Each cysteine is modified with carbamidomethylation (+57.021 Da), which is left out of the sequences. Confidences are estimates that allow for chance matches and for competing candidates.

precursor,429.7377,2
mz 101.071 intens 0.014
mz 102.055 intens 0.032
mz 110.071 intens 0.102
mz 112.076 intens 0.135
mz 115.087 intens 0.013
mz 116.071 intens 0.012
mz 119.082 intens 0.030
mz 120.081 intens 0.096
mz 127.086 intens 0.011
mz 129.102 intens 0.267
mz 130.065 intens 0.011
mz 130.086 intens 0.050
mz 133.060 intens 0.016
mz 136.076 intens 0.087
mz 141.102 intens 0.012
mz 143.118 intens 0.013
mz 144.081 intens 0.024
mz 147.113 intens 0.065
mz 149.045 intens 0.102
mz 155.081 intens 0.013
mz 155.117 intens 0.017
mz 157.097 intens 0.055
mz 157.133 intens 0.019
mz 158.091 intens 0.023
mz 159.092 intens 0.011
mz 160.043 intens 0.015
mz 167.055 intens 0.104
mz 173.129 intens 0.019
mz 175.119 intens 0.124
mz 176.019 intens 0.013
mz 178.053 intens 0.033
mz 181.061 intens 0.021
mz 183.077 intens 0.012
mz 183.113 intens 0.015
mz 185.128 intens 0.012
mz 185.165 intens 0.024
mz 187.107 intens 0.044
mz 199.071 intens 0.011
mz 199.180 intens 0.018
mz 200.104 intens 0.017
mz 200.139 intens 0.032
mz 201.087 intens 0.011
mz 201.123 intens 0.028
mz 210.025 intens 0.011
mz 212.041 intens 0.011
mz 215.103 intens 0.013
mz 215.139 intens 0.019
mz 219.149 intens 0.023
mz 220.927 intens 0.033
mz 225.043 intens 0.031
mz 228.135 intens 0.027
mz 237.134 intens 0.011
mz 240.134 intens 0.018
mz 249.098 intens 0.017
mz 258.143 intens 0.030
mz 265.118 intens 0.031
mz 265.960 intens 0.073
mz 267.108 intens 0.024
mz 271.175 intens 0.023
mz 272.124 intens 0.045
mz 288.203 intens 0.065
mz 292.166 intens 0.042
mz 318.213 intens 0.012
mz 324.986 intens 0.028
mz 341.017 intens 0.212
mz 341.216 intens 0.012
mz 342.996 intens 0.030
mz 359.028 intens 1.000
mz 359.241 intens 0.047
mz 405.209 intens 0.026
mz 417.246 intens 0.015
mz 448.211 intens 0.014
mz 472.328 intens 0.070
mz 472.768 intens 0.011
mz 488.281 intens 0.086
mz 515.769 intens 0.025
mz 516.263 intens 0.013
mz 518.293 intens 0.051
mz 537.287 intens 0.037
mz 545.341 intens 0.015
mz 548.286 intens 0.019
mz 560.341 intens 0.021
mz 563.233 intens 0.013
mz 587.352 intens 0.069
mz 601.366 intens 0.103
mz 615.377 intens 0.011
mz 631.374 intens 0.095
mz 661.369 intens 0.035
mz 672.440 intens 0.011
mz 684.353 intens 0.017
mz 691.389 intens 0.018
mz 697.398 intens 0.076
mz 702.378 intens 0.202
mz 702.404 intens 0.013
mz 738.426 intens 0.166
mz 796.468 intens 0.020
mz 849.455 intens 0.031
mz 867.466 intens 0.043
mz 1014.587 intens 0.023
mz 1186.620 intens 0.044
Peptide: GVDVAELR [99%]
Modifications: none
Molecular formula: C36H63N11O13
Precursor mass error: +0.2 ppm
Matched intensity: 20%
Bond coverage: 6 of 7
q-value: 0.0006
Neutral mass: 857.461 Da
Order taken from the database: G1-V2
Annotation:
102.055 → imm E
129.102 → a2
157.097 → b2
158.091 → y1-NH3
175.119 → y1
271.175 → y2-NH3
272.124 → b3
288.203 → y2
417.246 → y3
488.281 → y4
587.352 → y5
684.353 → b7
702.378 → y6

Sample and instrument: Digestion: trypsin. Fragment m/z values are singly charged equivalents where a charge could be assigned, and as recorded otherwise.